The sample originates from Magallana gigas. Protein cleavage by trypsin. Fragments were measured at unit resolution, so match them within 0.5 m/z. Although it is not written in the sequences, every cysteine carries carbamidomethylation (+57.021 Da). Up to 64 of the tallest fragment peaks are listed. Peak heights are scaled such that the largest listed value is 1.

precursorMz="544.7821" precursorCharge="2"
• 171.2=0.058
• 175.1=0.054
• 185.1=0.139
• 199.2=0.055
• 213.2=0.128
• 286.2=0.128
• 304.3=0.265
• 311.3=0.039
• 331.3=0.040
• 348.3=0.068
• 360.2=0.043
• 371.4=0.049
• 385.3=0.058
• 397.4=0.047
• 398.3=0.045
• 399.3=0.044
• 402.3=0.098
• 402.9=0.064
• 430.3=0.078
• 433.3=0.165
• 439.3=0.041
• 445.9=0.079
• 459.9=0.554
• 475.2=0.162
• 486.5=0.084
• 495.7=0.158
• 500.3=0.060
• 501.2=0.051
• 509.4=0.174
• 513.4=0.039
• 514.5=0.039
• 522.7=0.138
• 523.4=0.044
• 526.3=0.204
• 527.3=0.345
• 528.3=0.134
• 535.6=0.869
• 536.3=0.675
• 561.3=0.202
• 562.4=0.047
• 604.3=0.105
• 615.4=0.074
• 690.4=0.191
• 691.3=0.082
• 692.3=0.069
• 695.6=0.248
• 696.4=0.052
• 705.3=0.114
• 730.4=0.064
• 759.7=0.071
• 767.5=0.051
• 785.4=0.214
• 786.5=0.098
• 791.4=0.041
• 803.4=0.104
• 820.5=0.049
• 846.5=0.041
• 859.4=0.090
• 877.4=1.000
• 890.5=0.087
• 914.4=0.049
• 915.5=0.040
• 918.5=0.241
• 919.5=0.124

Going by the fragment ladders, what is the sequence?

Precursor at m/z 544.7821 and 2+, hence neutral mass 1087.550 Da.

Start at 19.018 (water plus a proton) and follow the y series from the C-terminus:
y1 175.1: +156.1 = R
y2 304.3: +129.2 = E
y3 433.3: +129.0 = E
y4 561.3: +128.0 = K/Q
y5 690.4: +129.1 = E
y6 803.4: +113.0 = L/I
y7 918.5: +115.1 = D
The last y ion falls 170.1 short of MH+, which corresponds to a gap that fits A + V, or G + L/I (order open)

b series | from N-terminus | start H+ (1.007):
b2 171.2: +170.2 = a gap that fits A + V, or G + L/I (order open)
b3 286.2: +115.0 = D
b4 399.3: +113.1 = L/I
b(n) 785.4: +386.1 = a gap, not read here
b(n) 914.4: +129.0 = E
Subtracting water and the last b ion from MH+: 156.1 = R

That gives (170.2 Da)DLE(K/Q)EER; these steps do not settle the rest. Leu and Ile weigh the same, so both are written L.

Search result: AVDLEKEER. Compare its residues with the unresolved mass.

170.2 Da is AV, whose residues add up to 170.106.
Calculated mass 1087.551 Da; observed 1087.550 Da.

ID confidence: near certain
Peak labels: 171.2 b(2) | 175.1 y(1) | 286.2 b(3) | 304.3 y(2) | 399.3 b(4) | 402.3 y(6)^2 | 433.3 y(3) | 459.9 y(7)^2 | 509.4 y(8)^2 | 535.6 parent-18^2 | 561.3 y(4) | 562.4 y(4) isotope | 690.4 y(5) | 691.3 y(5) isotope | 767.5 b(7)-18 | 785.4 b(7) | 803.4 y(6) | 914.4 b(8) | 918.5 y(7) | 919.5 y(7) isotope